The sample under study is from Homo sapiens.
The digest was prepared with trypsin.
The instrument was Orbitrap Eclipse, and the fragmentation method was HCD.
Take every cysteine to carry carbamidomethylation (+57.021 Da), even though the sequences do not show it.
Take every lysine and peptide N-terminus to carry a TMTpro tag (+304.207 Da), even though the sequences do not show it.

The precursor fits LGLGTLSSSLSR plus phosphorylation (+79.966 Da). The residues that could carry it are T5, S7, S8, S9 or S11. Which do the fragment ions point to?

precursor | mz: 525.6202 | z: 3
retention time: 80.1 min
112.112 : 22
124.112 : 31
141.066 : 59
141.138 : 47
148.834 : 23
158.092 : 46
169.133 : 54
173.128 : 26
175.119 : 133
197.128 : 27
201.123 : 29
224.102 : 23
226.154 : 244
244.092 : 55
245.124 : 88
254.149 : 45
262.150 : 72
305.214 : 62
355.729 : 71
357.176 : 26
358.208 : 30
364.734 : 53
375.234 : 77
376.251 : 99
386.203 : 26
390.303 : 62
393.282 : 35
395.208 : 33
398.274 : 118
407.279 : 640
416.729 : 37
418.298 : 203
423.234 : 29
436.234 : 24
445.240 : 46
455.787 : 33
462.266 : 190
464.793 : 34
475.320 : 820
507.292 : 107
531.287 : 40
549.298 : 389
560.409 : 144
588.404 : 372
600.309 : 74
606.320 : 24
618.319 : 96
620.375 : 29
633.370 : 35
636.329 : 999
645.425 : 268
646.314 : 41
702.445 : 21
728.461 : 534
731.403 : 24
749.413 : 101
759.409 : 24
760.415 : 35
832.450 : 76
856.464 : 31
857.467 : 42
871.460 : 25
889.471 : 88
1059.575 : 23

Compatible with y6 at 636.329 and y7 at 749.413: T5. Not compatible: S7. A fit to y5 at 549.298, y6 at 636.329 and y7 at 749.413 is obtained with T5 and not with S8. The modification must be on T5, not on S9, to fit y4 at 462.266, y5 at 549.298 and y6 at 636.329. The peptide is LGLGT(ph)LSSSLSR, with the modification on T5.

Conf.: 0.99
Ion assignments: 158.092 -> y1-NH3; 173.128 -> int. LS-CO; 175.119 -> y1; 201.123 -> int. LS; 245.124 -> y2-NH3; 262.150 -> y2; 305.214 -> whole tag; 358.208 -> y3-NH3; 375.234 -> y3; 390.303 -> a1; 416.729 -> y8-H3PO4^2; 418.298 -> b1; 445.240 -> y4-NH3; 462.266 -> y4; 475.320 -> b2; 531.287 -> y5-H2O; 549.298 -> y5; 560.409 -> a3; 588.404 -> b3; 618.319 -> y6-H2O; 636.329 -> y6; 645.425 -> b4; 728.461 -> b5-H3PO4; 731.403 -> y7-H2O; 749.413 -> y7; 832.450 -> y8-H3PO4; 889.471 -> y9-H3PO4; 1059.575 -> y11-H3PO4